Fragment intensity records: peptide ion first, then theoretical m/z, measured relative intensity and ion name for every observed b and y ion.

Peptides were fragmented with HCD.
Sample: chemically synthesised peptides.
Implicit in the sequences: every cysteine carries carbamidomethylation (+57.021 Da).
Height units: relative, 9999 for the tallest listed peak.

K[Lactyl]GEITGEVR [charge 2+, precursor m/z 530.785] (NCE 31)
860.447 : 7045 <y8+>
803.426 : 4704 <y7+>
674.383 : 5986 <y6+>
658.341 : 251 <b6+>
601.319 : 249 <b5+>
561.299 : 7973 <y5+>
500.271 : 1234 <b4+>
460.251 : 3000 <y4+>
443.729 : 29 <b8++>
403.230 : 278 <y3+>
402.217 : 223 <y7++>
387.187 : 9999 <b3+>
281.153 : 79 <y5++>
274.187 : 3069 <y2+>
258.145 : 4648 <b2+>
175.119 : 9115 <y1+>

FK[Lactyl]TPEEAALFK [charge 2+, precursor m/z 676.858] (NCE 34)
1206.604 : 1277 <b10+>
1205.641 : 293 <y10+>
1005.525 : 6537 <y9+>
946.452 : 130 <b8+>
904.477 : 9999 <y8+>
875.415 : 105 <b7+>
807.425 : 931 <y7+>
678.382 : 1288 <y6+>
549.340 : 1153 <y5+>
503.266 : 395 <y9++>
478.302 : 1114 <y4+>
452.742 : 1494 <y8++>
449.239 : 4055 <b3+>
407.265 : 1110 <y3+>
348.192 : 7275 <b2+>
294.181 : 1709 <y2+>
147.113 : 1636 <y1+>

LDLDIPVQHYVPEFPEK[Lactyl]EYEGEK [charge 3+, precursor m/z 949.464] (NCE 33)
1815.832 : 535 <y14+>
1652.769 : 1505 <y13+>
1553.701 : 9369 <y12+>
1456.648 : 678 <y11+>
1327.605 : 3833 <y10+>
1293.684 : 2429 <b11+>
1195.581 : 1764 <y19++>
1194.615 : 1782 <b10+>
1180.537 : 9999 <y9+>
1139.039 : 1661 <y18++>
1083.484 : 1620 <y8+>
1031.552 : 742 <b9+>
976.949 : 522 <y15++>
954.441 : 2639 <y7+>
777.354 : 1020 <y12++>
754.325 : 1731 <y6+>
664.306 : 1086 <y10++>
590.772 : 4443 <y9++>
570.313 : 1824 <b5+>
462.219 : 1092 <y4+>
457.229 : 9237 <b4+>
342.202 : 3105 <b3+>
333.177 : 2138 <y3+>
276.155 : 772 <y2+>
229.118 : 8036 <b2+>
147.113 : 1887 <y1+>

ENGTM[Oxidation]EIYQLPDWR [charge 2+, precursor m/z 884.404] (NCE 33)
1366.646 : 439 <y10+>
1219.611 : 1980 <y9+>
1090.568 : 2522 <y8+>
977.484 : 6889 <y7+>
814.421 : 1852 <y6+>
686.362 : 2070 <y5+>
678.240 : 204 <b6+>
573.278 : 4729 <y4+>
476.225 : 269 <y3+>
361.198 : 9999 <y2+>
301.114 : 403 <b3+>
244.093 : 751 <b2+>
175.119 : 3134 <y1+>

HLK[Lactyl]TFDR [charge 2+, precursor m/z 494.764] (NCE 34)
851.462 : 7983 <y6+>
814.409 : 570 <b6+>
738.378 : 9999 <y5+>
699.382 : 167 <b5+>
552.314 : 299 <b4+>
538.262 : 2367 <y4+>
451.266 : 562 <b3+>
437.214 : 629 <y3+>
426.235 : 173 <y6++>
369.693 : 80 <y5++>
290.146 : 203 <y2+>
251.150 : 5258 <b2+>
175.119 : 4206 <y1+>

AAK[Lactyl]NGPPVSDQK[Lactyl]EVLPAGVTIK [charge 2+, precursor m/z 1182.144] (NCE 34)
1752.974 : 868 <y16+>
1556.853 : 1579 <y14+>
1354.794 : 809 <y12+>
1226.735 : 869 <y11+>
1026.619 : 1432 <y10+>
925.517 : 2134 <y17++>
897.577 : 758 <y9+>
807.436 : 731 <b8+>
798.508 : 2890 <y8+>
685.424 : 9999 <y7+>
517.334 : 1395 <y5+>
514.262 : 923 <b5+>
361.245 : 2627 <y3+>
343.198 : 1767 <b3+>
260.197 : 620 <y2+>
147.113 : 1050 <y1+>

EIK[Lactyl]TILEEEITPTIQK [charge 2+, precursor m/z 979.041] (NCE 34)
1514.831 : 1612 <y13+>
1413.784 : 1537 <y12+>
1300.699 : 4953 <y11+>
1187.615 : 2978 <y10+>
1058.573 : 1925 <y9+>
929.530 : 1739 <y8+>
800.488 : 1393 <y7+>
687.404 : 3657 <y6+>
657.382 : 553 <b5+>
586.356 : 9999 <y5+>
544.298 : 1472 <b4+>
489.303 : 477 <y4+>
443.250 : 2507 <b3+>
388.255 : 594 <y3+>
275.171 : 1615 <y2+>
243.134 : 911 <b2+>
147.113 : 948 <y1+>

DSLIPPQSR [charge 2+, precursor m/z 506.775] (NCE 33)
810.483 : 161 <y7+>
697.399 : 884 <y6+>
584.315 : 9999 <y5+>
487.262 : 738 <y4+>
429.234 : 205 <b4+>
390.210 : 84 <y3+>
316.150 : 1651 <b3+>
292.661 : 1448 <y5++>
262.151 : 54 <y2+>
244.135 : 202 <y4++>
203.066 : 665 <b2+>
175.119 : 1616 <y1+>

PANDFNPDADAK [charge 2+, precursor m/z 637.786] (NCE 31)
1177.512 : 3386 <y11+>
1128.459 : 95 <b11+>
1106.475 : 4641 <y10+>
1057.422 : 562 <b10+>
992.432 : 2490 <y9+>
942.395 : 136 <b9+>
877.405 : 3408 <y8+>
871.358 : 528 <b8+>
756.331 : 39 <b7+>
730.337 : 3081 <y7+>
659.278 : 1833 <b6+>
616.294 : 9999 <y6+>
553.741 : 21 <y10++>
545.235 : 1361 <b5+>
519.241 : 738 <y5+>
404.214 : 2690 <y4+>
398.167 : 4245 <b4+>
333.177 : 1782 <y3+>
308.650 : 52 <y6++>
283.140 : 3213 <b3+>
218.150 : 5966 <y2+>
169.097 : 7616 <b2+>
147.113 : 2605 <y1+>

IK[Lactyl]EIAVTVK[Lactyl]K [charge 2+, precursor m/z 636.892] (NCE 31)
1159.693 : 585 <y9+>
959.577 : 8974 <y8+>
830.535 : 4526 <y7+>
827.487 : 55 <b7+>
726.440 : 182 <b6+>
717.451 : 5039 <y6+>
646.413 : 2959 <y5+>
627.371 : 488 <b5+>
580.350 : 1957 <y9++>
556.334 : 455 <b4+>
547.345 : 4792 <y4+>
446.297 : 1284 <y3+>
443.250 : 7206 <b3+>
347.229 : 6025 <y2+>
314.207 : 9999 <b2+>
147.113 : 6015 <y1+>

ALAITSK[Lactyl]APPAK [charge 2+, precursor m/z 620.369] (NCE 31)
1055.609 : 1564 <y10+>
984.572 : 2002 <y9+>
871.488 : 5688 <y8+>
828.483 : 367 <b8+>
770.441 : 2676 <y7+>
757.445 : 126 <b7+>
683.409 : 738 <y6+>
528.308 : 57 <y10++>
492.790 : 122 <y9++>
483.293 : 1578 <y5+>
470.297 : 74 <b5+>
436.248 : 1008 <y8++>
412.255 : 9999 <y4+>
385.724 : 101 <y7++>
369.250 : 351 <b4+>
315.203 : 829 <y3+>
256.166 : 6181 <b3+>
218.150 : 457 <y2+>
185.128 : 7031 <b2+>
147.113 : 5009 <y1+>